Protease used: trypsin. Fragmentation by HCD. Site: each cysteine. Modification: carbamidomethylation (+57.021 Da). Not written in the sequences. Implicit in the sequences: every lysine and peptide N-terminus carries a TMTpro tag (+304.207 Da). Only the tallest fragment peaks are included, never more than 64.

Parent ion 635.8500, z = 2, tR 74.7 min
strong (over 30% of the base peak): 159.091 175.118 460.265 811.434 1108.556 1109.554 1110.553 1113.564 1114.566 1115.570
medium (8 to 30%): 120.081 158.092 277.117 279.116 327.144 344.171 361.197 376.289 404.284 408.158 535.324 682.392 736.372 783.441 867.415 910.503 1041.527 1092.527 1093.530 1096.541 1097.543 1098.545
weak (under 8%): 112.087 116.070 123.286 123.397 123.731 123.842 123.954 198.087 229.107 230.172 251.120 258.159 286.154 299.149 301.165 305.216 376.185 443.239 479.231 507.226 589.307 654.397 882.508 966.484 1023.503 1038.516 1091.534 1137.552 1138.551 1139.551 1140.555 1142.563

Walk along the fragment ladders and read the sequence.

The precursor is at m/z 635.8500, its charge is 2+, and its neutral mass is 1269.685 Da.

Stepping through the y ions from the C-terminus, beginning from water plus a proton (19.018):
y1 175.118: +156.100 = R
y2 361.197: +186.079 = W
y3 460.265: +99.068 = V
y4 589.307: +129.042 = E
y5 736.372: +147.065 = F
y6 867.415: +131.043 = M
Difference between MH+ and the last y ion: 403.28 = V with the terminal +304.21

b-ion ladder, read starting at the N-terminus, from a single proton (1.007):
b1 404.284: +403.277 = V with the terminal +304.21
b2 535.324: +131.040 = M
b3 682.392: +147.068 = F
b4 811.434: +129.042 = E
b5 910.503: +99.069 = V
MH+ - H2O - last b ion: 342.18 = a gap (could be R + W, in either order)

Match: VMFEVWR, calculated mass 1269.686 Da.

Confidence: 0.99
Peaks accounted for:
  112.087 R-NH3 immonium
  120.081 F immonium
  158.092 y1-NH3
  159.091 W immonium
  175.118 y1
  286.154 y4-H2O++
  305.216 cleaved tag
  344.171 y2-NH3
  361.197 y2
  376.185 int FEV
  376.289 a1
  404.284 b1
  408.158 int MFE
  443.239 y3-NH3
  460.265 y3
  507.226 int MFEV
  535.324 b2
  589.307 y4
  654.397 a3
  682.392 b3
  736.372 y5
  783.441 a4
  811.434 b4
  867.415 y6
  882.508 a5
  910.503 b5